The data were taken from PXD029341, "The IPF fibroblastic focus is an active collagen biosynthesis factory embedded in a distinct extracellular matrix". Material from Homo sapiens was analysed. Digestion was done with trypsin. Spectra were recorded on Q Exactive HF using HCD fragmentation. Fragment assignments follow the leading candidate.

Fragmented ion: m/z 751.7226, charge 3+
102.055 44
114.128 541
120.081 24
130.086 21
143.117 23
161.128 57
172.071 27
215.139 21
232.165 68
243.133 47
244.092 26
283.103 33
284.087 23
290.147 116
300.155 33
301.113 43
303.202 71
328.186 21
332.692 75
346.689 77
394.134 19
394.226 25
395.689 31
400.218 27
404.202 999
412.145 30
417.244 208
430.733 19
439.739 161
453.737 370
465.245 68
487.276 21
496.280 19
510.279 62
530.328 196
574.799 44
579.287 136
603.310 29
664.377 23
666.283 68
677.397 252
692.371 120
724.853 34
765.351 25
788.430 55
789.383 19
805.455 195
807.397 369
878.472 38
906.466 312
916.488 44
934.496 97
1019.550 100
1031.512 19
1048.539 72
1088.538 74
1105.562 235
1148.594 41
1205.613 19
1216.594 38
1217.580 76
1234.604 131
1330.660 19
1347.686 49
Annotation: no assignments
Top hit: no reliable match
Precursor neutral mass: 2252.146 Da